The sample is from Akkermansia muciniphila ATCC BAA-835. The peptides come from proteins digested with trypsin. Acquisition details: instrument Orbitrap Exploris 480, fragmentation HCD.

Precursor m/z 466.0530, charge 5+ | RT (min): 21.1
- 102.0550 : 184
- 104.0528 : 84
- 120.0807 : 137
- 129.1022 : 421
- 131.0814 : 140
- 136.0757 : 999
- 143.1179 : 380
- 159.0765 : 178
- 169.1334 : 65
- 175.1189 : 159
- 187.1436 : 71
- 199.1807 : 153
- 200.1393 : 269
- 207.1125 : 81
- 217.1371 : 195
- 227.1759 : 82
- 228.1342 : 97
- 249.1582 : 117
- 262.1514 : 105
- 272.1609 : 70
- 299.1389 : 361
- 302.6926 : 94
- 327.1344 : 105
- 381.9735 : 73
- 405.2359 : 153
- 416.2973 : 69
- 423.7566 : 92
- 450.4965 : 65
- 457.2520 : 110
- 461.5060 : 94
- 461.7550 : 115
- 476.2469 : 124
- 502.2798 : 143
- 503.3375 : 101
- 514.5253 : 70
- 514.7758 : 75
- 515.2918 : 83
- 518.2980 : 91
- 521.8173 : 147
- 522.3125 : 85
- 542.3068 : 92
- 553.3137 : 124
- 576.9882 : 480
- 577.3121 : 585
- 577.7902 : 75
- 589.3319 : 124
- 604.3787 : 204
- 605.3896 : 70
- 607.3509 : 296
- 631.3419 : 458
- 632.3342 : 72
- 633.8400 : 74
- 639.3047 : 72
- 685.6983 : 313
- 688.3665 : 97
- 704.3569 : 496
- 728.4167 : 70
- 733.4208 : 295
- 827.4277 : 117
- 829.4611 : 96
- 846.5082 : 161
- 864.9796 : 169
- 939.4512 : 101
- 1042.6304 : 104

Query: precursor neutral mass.
By the relation M = (m/z − 1.00728) × 5, M is 2325.229 Da.

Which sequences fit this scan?
TGIYYADEKDKPVIETSLKR (near certain)

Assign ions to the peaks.
136.0757 = immonium Y | 576.9882 = y15^3 | 631.3419 = y16^3 | 299.1389 = int YY-28 | 685.6983 = y17^3 | 733.4208 = y6 | 200.1393 = y3-17^2 | 604.3787 = y5 | 102.0550 = immonium E | 159.0765 = b2 | 864.9796 = y15^2 | 846.5082 = y7 | 175.1189 = y1 | 521.8173 = y9^2 | 131.0814 = a2 | 553.3137 = y14^3 | 327.1344 = int YY | 1042.6304 = y9 | 829.4611 = y14^2 | 302.6926 = y5^2 | 423.7566 = y7^2 | 272.1609 = b3 | 416.2973 = y3

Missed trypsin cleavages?
2 missed: after K9 and K19.

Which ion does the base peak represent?
Ion immonium Y is the peak at m/z 136.0757: the immonium ion of tyrosine.

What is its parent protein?
Multifunctional fusion protein (msrB, B2UQK3), residues 143 to 162.

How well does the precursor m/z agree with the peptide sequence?
Computed m/z 466.0516, giving +3.0 ppm error.